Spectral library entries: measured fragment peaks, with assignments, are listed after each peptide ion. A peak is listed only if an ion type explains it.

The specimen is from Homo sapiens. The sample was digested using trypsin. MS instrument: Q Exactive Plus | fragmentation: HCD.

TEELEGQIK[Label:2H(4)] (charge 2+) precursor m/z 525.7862
133.127 6.1 y1-18
151.138 12.2 y1
159.077 4.1 EG-28 internal
186.089 6.8 GQ internal
187.071 5.3 EG internal
203.103 100.0 a2
213.088 6.1 b2-18
215.139 6.3 EL-28 internal
225.124 4.8 EL-18 internal
231.098 67.8 b2
241.082 4.4 EE-18 internal
243.134 7.1 EL internal
259.093 4.3 EE internal
264.222 12.1 y2
297.119 6.2 EGQ-18 internal
315.130 10.2 EGQ internal
342.130 4.8 b3-18
360.140 19.8 b3
428.214 12.3 LEGQ internal
449.302 29.3 y4
560.333 6.1 y5-18
578.346 29.6 y5
691.430 31.5 y6
802.465 13.7 y7-18
820.473 59.2 y7
Est. probability: 0.99

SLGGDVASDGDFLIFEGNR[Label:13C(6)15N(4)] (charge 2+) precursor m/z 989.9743
173.128 48.4 a2
183.113 8.6 b2-18
185.127 7.8 y1
201.123 26.8 b2
230.078 13.8 GGD internal
258.146 8.6 b3
329.146 10.2 GGDV internal
343.160 9.3 LGGD internal
356.192 22.9 y3
412.184 27.8 b5-18
430.193 28.5 b5
485.238 18.3 y4
511.252 16.3 b6-18
529.261 16.6 b6
582.288 8.4 b7-18
632.304 65.5 y5
745.389 27.3 y6
858.472 10.1 y7
1005.542 34.3 y8
1120.564 8.3 y9
1177.595 50.1 y10
1292.614 30.7 y11
1379.651 97.4 y12
1450.694 100.0 y13
1549.746 20.7 y14
1664.778 14.5 y15
1778.832 15.7 y17
Est. probability: 0.99

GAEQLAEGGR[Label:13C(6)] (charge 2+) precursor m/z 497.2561
129.066 60.4 b2
181.139 6.4 y1
230.114 4.9 a3
240.098 22.7 b3-18
258.109 30.4 b3
278.156 5.2 y3-17
295.182 35.2 y3
359.700 10.7 y7-18^2
386.170 6.9 b4
407.199 4.5 y4-17
424.225 37.2 y4
495.262 100.0 y5
499.251 4.1 b5
608.346 67.8 y6
718.396 4.4 y7-18
719.379 16.4 y7-17
736.405 32.4 y7
847.436 4.4 y8-18
865.443 12.6 y8
Est. probability: 0.99